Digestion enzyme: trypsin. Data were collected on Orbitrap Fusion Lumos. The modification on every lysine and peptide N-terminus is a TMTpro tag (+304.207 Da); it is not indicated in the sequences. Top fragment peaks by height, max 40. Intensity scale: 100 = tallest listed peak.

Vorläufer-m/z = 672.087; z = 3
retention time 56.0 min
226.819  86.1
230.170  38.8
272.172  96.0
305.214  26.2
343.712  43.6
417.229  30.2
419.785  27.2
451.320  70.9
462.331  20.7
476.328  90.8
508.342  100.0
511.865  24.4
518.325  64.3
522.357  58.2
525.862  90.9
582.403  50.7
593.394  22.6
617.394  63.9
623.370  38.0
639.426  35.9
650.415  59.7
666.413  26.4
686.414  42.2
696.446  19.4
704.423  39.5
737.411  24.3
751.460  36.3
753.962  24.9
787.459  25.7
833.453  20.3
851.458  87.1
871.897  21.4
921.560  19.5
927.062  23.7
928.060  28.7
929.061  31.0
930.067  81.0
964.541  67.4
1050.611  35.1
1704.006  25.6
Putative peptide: KTLVLNNN(+0.98)GK
Reliability: near certain
Chemical formula: C71[13C]21H159N17[15N]6O25
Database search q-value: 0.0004
Neutral mass: 2013.239 Da
Order taken from the database: K1-T2
Peak labels: whole tag at 305.214, b2++ at 419.785, y1+ at 451.320, b3++ at 476.328, y2+ at 508.342, b4++ at 525.862, b5++ at 582.403, y3+ at 623.370, b6++ at 639.426, parent-NH3+++ at 666.413, b7++ at 696.446, y4+ at 737.411, b8++ at 753.962, y5+ at 851.458, y6+ at 964.541